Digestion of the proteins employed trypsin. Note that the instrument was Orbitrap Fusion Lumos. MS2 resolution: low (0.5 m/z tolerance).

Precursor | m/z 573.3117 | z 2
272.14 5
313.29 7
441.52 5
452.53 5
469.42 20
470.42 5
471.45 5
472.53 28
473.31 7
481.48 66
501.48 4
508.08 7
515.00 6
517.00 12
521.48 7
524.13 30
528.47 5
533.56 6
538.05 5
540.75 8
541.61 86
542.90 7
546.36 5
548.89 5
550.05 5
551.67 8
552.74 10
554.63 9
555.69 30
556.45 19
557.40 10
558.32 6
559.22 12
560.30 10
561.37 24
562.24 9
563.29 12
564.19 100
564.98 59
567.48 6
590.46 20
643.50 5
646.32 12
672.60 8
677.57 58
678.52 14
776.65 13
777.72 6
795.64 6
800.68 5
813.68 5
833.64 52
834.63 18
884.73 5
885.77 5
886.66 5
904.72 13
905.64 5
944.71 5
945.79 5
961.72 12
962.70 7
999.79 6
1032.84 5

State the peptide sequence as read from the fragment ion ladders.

The precursor is at m/z 573.3117, its charge is 2+, and its neutral mass is 1144.609 Da.

y ladder (C-terminus first), start = water + proton (19.018):
y? 533.56: +514.54 = a gap, left open
y? 590.46: +56.90 = G
y? 677.57: +87.11 = S
y? 776.65: +99.08 = V
y? 833.64: +56.99 = G
y? 961.72: +128.08 = K/Q
y? 1032.84: +71.12 = A
End of the y ladder to MH+: 112.78 = L/I

The b series is read from the N-terminus and starts from a proton (1.007):
b? 313.29: +312.28 = a gap consistent with R + R
b? 469.42: +156.13 = tentatively R, or G + V, order unknown
b? 813.68: +344.26 = a gap, left open
b? 884.73: +71.05 = A
b? 999.79: +115.06 = D
Final b -> MH+ less water: 127.82 = K/Q

The complement of y 533.56 lies 200.62 from b 813.68: tentatively N + S, order unknown

What the steps support is LA(K/Q)GVSG[gap 200.62]AD(K/Q); they leave the rest open. L is written for L/I.

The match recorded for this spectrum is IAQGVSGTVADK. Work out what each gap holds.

200.62 = TV (calculated 200.116)
Total: 1144.609 Da calculated, 1144.609 Da from the precursor.

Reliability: near certain
Fragment ions: b3 = 313.29, a5 = 441.52, b5-NH3 = 452.53, b5 = 469.42, b5 isotope = 470.42, y10-H2O^2 = 472.53, y10^2 = 481.48, y11^2 = 517.00, a6 = 528.47, y5 = 533.56, precursor-H2O^2 = 564.19, y6 = 590.46, y7 = 677.57, y7 isotope = 678.52, y8 = 776.65, y8 isotope = 777.72, b9-H2O = 795.64, b9 = 813.68, y9 = 833.64, y9 isotope = 834.63, b10 = 884.73, y10-NH3 = 944.71, y10 = 961.72, y10 isotope = 962.70, b11 = 999.79, y11 = 1032.84